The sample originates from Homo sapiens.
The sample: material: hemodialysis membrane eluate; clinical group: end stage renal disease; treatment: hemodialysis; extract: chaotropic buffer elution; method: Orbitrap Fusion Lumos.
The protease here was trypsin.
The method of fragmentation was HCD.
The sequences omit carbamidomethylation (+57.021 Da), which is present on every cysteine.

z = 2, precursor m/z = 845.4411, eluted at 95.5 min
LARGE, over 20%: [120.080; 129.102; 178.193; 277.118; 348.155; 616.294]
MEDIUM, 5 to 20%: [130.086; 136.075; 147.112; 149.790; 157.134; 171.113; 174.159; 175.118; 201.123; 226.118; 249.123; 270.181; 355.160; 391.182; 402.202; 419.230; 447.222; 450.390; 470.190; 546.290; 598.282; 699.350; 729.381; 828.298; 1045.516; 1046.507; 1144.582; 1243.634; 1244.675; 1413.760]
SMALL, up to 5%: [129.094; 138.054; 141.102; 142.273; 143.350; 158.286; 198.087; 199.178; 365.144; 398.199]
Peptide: FEAVVVTNTIPQEDK
How sure: very strong, 99%
Also possible: n/a
Intensity explained: 71% | Bonds covered: 9 of 14 | Observed mass: 1688.868 Da | Cleavage: one end was not made by the enzyme
What each peak is: 147.112 -> y1+, 391.182 -> y3+, 616.294 -> y5+, 729.381 -> y6+, 1045.516 -> y9+, 1144.582 -> y10+, 1243.634 -> y11+, 1413.760 -> y13+, 277.118 -> b2+, 348.155 -> b3+, 447.222 -> b4+, 546.290 -> b5+, 129.102 -> y1-H2O+, 130.086 -> y1-NH3+, 598.282 -> y5-H2O+, 249.123 -> a2+, 419.230 -> a4+, 171.113 -> int. AV, 201.123 -> int. VT, 226.118 -> int. PQ, 270.181 -> int. AVV, 355.160 -> int. PQE, 470.190 -> int. PQED, 120.080 -> F immonium